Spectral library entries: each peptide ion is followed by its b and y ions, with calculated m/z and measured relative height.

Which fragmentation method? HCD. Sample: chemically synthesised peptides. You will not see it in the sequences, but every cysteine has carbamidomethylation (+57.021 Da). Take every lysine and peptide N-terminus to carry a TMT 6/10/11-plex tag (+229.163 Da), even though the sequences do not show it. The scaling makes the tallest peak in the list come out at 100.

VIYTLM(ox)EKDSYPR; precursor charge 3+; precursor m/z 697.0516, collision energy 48
175.119 48 y1
272.172 37 y2
329.239 100 b1
435.235 13 y3
442.323 62 b2
497.780 3 y6^2+
522.267 97 y4
605.386 31 b3
637.294 8 y5
706.434 24 b4
819.518 3 b5
994.552 3 y6

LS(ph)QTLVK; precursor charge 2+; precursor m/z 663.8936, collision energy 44
343.254 45 b1
376.276 100 y1
475.344 30 y2
510.253 1 b2
588.428 16 y3
689.476 12 y4
817.534 5 y5

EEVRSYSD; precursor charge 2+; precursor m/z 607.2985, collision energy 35
134.045 11 y1
221.077 61 y2
359.213 35 b1
372.216 89 b4^2+
384.140 5 y3
415.732 28 b5^2+
488.255 100 b2
497.264 19 b6^2+
540.780 85 b7^2+
587.324 44 b3
627.273 11 y5
855.384 38 y7

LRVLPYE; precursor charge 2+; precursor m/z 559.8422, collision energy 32
148.060 22 y1
311.124 26 y2
343.254 6 b1
356.258 48 b4^2+
404.784 65 b5^2+
408.177 100 y3
486.316 88 b6^2+
499.355 9 b2
521.261 11 y4
598.424 9 b3
711.508 40 b4
776.430 6 y6
971.624 7 b6